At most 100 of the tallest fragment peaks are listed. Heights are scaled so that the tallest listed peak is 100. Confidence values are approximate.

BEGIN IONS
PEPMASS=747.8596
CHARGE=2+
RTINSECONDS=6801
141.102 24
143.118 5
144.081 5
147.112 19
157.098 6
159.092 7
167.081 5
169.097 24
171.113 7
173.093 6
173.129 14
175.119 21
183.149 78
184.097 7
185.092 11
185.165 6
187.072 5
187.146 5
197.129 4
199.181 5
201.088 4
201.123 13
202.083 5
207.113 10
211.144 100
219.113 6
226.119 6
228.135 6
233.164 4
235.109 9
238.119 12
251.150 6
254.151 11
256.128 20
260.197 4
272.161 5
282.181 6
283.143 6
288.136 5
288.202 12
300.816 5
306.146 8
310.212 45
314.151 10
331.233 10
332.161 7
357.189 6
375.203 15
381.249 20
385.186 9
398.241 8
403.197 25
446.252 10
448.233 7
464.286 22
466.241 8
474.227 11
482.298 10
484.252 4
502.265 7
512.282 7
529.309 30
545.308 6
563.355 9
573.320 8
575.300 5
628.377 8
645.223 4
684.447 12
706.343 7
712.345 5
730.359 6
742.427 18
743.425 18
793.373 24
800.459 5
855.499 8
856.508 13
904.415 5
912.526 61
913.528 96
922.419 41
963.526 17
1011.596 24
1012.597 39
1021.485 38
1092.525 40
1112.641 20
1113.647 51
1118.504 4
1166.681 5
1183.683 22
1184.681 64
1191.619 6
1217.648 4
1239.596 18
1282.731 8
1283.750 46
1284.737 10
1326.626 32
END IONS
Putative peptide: APSFAVESMEDALK 99%
Mods: none; Formula: C65H103N15O23S; Calculated mass: 1493.7072 Da; Precursor mass error: -1.7 ppm; Share of listed intensity explained: 27%; Bonds covered: 12 of 13; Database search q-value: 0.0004; Taxon: Rattus norvegicus; Measured neutral mass: 1493.705 Da; Residues whose order the peaks leave open: E10-D11
Explained peaks: a2 141.102, y1 147.112, b2 169.097, a3 228.135, b3-H2O 238.119, b3 256.128, y2 260.197, int(SFA-H2O) 288.136, int(SFA) 306.146, int(PSF-H2O) 314.151, y3 331.233, int(PSF) 332.161, a4 375.203, b4-H2O 385.186, b4 403.197, b5 474.227, int(PSFAV) 502.265, y5 575.300, y6 706.343, y13++ 712.345, y7 793.373, y8-H2O 904.415, y8 922.419, y9 1021.485, y10 1092.525, y11 1239.596, y12 1326.626

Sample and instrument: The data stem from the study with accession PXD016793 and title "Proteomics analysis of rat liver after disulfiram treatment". Biological source: Rattus norvegicus. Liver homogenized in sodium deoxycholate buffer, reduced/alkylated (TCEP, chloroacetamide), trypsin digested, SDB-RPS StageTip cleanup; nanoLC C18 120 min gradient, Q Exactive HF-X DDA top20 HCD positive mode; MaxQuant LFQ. Proteolytic enzyme: trypsin. Fragmentation by HCD.